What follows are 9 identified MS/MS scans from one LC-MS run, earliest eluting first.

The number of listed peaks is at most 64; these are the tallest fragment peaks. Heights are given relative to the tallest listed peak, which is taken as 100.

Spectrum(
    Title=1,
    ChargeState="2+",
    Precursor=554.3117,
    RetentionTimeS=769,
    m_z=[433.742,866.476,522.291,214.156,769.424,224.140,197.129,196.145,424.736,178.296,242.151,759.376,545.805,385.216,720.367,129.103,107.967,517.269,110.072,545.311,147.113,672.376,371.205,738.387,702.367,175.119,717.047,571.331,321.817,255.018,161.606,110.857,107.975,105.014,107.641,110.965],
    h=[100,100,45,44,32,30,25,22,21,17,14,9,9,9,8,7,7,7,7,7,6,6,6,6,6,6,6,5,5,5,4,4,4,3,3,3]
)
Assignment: QLPPTTVSHK (almost certain, 99%)
Peak annotations: 147.113 y(1) | 371.205 y(3) | 672.376 y(6) | 769.424 y(7) | 385.216 y(7)^2+ | 866.476 y(8) | 433.742 y(8)^2+ | 242.151 b(2) | 129.103 y(1)-H2O | 424.736 y(8)-H2O^2+ | 224.140 b(2)-H2O | 214.156 a(2) | 545.311 parent-H2O^2+ | 545.805 parent-NH3^2+ | 110.072 imm. H

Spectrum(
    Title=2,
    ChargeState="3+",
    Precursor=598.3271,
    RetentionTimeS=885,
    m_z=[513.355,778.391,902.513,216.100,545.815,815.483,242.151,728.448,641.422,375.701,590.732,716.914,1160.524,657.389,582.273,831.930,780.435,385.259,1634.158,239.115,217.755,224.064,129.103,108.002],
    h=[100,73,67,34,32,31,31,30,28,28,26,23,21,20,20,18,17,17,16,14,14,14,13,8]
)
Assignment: SQQHTPVLSSSQPLRK (highly likely, 90%)
Peak annotations: 513.355 y(4) | 728.448 y(6) | 815.483 y(7) | 902.513 y(8) | 216.100 b(2) | 582.273 b(5) | 778.391 b(7) | 129.103 y(1)-H2O | 239.115 int. HT

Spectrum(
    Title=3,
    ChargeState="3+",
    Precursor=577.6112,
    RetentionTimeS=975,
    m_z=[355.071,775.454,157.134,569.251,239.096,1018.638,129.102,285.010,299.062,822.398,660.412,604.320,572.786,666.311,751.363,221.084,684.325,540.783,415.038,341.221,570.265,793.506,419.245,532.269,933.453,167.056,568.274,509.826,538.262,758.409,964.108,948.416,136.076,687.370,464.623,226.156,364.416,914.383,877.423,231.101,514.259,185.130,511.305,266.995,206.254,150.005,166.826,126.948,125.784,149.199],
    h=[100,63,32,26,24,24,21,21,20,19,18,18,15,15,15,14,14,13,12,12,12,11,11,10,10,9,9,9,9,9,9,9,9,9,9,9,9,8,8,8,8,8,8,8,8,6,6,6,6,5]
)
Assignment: EEKAEPPQAM[Oxidation]NALMR (highly likely, 90%)
Peak annotations: 419.245 y(3) | 604.320 y(5) | 751.363 y(6) | 822.398 y(7) | 572.786 y(10)^2+ | 684.325 b(6) | 540.783 y(10)-CH4SO^2+ | 666.311 b(6)-H2O | 231.101 a(2)

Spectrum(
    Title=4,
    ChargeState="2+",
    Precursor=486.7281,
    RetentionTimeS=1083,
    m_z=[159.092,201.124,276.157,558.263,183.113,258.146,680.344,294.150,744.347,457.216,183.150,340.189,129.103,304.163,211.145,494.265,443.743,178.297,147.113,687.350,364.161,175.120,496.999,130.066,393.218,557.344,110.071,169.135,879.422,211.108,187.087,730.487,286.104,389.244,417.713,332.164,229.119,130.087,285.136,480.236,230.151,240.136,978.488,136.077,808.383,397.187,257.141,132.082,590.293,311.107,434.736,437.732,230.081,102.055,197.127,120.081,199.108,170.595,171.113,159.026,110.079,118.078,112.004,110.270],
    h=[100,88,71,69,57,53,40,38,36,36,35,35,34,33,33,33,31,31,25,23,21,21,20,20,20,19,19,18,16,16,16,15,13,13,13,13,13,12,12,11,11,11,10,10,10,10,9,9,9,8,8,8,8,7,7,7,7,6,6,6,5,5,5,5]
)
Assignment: EVWTYM[Oxidation]K (almost certain, 99%)
Peak annotations: 147.113 y(1) | 294.150 y(2) | 457.216 y(3) | 558.263 y(4) | 744.347 y(5) | 229.119 b(2) | 129.103 y(1)-H2O | 130.087 y(1)-NH3 | 230.151 y(2)-CH4SO | 393.218 y(3)-CH4SO | 494.265 y(4)-CH4SO | 680.344 y(5)-CH4SO | 364.161 y(5)-NH3^2+ | 211.108 b(2)-H2O | 397.187 b(3)-H2O | 102.055 a(1) | 201.124 a(2) | 136.077 imm. Y | 159.092 imm. W

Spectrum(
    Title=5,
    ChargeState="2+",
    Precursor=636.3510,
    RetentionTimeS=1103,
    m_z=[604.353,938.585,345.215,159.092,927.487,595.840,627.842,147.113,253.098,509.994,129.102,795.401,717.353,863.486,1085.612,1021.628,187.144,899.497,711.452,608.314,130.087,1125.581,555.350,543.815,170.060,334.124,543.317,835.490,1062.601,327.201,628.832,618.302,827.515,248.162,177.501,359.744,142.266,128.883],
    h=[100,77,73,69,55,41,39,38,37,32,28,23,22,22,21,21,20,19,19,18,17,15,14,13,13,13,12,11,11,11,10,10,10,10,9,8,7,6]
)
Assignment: WM[Oxidation]NIRPLPTK (almost certain, 99%)
Peak annotations: 147.113 y(1) | 248.162 y(2) | 345.215 y(3) | 555.350 y(5) | 711.452 y(6) | 938.585 y(8) | 1085.612 y(9) | 543.317 y(9)^2+ | 334.124 b(2) | 717.353 b(5) | 927.487 b(7) | 1125.581 b(9) | 129.102 y(1)-H2O | 130.087 y(1)-NH3 | 327.201 y(3)-H2O | 863.486 b(7)-CH4SO | 899.497 a(7) | 604.353 parent-CH4SO^2+ | 627.842 parent-NH3^2+ | 159.092 imm. W | 543.815 y(9)^2+ isotope

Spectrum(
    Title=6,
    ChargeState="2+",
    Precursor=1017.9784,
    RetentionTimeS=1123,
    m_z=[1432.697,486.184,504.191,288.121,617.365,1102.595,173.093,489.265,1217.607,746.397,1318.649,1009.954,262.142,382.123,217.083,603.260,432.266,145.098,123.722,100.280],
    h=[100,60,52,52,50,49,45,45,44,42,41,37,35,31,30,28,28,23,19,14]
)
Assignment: TADSEVNTDQDIEKNLDK (almost certain, 99%)
Peak annotations: 262.142 y(2) | 489.265 y(4) | 617.365 y(5) | 746.397 y(6) | 1102.595 y(9) | 1217.607 y(10) | 1318.649 y(11) | 1432.697 y(12) | 173.093 b(2) | 288.121 b(3) | 504.191 b(5) | 603.260 b(6) | 486.184 b(5)-H2O | 145.098 a(2) | 217.083 int. SE

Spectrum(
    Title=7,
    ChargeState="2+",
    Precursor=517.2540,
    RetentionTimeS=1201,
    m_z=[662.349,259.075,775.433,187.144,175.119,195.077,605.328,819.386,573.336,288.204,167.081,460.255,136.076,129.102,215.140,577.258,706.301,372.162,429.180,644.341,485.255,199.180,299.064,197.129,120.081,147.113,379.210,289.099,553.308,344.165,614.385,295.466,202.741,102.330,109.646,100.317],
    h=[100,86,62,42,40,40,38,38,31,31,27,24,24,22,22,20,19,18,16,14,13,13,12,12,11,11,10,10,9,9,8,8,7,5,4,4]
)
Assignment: [Gln->pyro-Glu]-QM[Oxidation]LGSTELR (almost certain, 98%)
Peak annotations: 175.119 y(1) | 288.204 y(2) | 605.328 y(5) | 662.349 y(6) | 775.433 y(7) | 259.075 b(2) | 372.162 b(3) | 429.180 b(4) | 644.341 y(6)-H2O | 195.077 b(2)-CH4SO | 344.165 a(3) | 485.255 parent-CH4SO^2+

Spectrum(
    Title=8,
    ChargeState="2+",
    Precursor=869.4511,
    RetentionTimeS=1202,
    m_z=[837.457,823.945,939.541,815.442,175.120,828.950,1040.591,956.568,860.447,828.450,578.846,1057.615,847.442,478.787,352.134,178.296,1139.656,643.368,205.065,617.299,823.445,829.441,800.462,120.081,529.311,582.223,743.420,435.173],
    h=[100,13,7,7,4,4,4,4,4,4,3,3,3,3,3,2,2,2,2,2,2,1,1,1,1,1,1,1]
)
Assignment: M[Oxidation]GFTEVTPVTGASLRR (highly likely, 90%)
Peak annotations: 175.120 y(1) | 956.568 y(9) | 478.787 y(9)^2+ | 1057.615 y(10) | 529.311 y(10)^2+ | 578.846 y(11)^2+ | 643.368 y(12)^2+ | 205.065 b(2) | 352.134 b(3) | 582.223 b(5) | 743.420 y(7)-NH3 | 939.541 y(9)-NH3 | 1040.591 y(10)-NH3 | 1139.656 y(11)-NH3 | 435.173 b(4)-H2O | 617.299 b(6)-CH4SO | 837.457 parent-CH4SO^2+ | 860.447 parent-H2O^2+ | 120.081 imm. F

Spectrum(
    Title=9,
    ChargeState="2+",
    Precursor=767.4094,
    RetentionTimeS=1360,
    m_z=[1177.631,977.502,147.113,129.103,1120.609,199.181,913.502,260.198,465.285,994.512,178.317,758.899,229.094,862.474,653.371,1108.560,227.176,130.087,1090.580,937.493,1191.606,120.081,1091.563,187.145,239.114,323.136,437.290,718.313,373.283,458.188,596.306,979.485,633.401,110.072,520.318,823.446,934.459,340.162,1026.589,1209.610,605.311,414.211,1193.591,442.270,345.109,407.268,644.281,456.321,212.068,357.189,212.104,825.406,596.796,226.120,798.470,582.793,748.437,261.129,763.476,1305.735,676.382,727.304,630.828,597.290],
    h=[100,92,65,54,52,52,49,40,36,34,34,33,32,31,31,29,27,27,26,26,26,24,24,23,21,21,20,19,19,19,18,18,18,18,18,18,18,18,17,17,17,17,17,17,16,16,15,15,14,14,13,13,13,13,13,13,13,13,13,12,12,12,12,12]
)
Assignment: NNKGPMEAATLFLK (almost certain, 99%)
Peak annotations: 147.113 y(1) | 260.198 y(2) | 407.268 y(3) | 763.476 y(7) | 1120.609 y(10) | 1177.631 y(11) | 1305.735 y(12) | 653.371 y(12)^2+ | 229.094 b(2) | 357.189 b(3) | 414.211 b(4) | 129.103 y(1)-H2O | 130.087 y(1)-NH3 | 212.068 b(2)-NH3 | 340.162 b(3)-NH3 | 758.899 parent-NH3^2+ | 120.081 imm. F
Apparently also in the isolation window: IITHPNFNGNTLDNDIM[Oxidation]LIK (3+), giving 227.176 b(2) | 373.283 y(3) | 465.285 b(4) | 520.318 y(4) | 633.401 y(5) | 676.382 b(6) | 823.446 b(7) | 862.474 y(7) | 937.493 b(8) | 977.502 y(8) | 994.512 b(9) | 1090.580 y(9) | 1108.560 b(10) | 1209.610 b(11)

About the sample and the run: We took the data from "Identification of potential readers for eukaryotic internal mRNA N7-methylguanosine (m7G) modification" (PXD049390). The sample was prepared from Homo sapiens. The sample was digested using trypsin. Instrument = Orbitrap Fusion Lumos.